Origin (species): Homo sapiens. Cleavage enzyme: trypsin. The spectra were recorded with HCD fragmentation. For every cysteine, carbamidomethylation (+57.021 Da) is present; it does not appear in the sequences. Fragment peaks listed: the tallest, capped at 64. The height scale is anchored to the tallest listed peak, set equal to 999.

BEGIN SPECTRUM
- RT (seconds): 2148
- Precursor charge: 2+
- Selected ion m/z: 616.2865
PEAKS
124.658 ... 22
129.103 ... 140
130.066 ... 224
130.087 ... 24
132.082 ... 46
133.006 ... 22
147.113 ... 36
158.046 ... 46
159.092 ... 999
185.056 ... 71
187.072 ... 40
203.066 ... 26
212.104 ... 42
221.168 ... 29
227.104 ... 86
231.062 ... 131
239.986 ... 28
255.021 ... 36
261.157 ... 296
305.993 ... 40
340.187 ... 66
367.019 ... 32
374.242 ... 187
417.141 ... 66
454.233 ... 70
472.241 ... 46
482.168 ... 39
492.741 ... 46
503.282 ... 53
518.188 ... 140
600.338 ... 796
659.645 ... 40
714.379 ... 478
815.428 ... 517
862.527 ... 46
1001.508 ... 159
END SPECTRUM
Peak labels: y1-H2O+ at 129.103, y1-NH3+ at 130.087, y1+ at 147.113, imm. W at 159.092, a2+ at 203.066, NP internal at 212.104, PE internal at 227.104, b2+ at 231.062, y2+ at 261.157, PEI internal at 340.187, y3+ at 374.242, b3+ at 417.141, NPEI internal at 454.233, y8-NH3++ at 492.741, y4+ at 503.282, b4+ at 518.188, y5+ at 600.338, y6+ at 714.379, y7+ at 815.428, y8+ at 1001.508
What it could be: {"N[+0.9840]DWTNPEINK": "99%"}
Mods: deamidation on N1 | Mass error: +5.5 ppm | Share of listed intensity explained: 84% | Backbone bonds with an ion: 8 of 9 | Protein: ER membrane protein complex subunit 8 (EMC8, O43402) | Protein positions: 195-204 | Measured neutral mass: 1230.558 Da | Residues the ladder does not order: N1-D2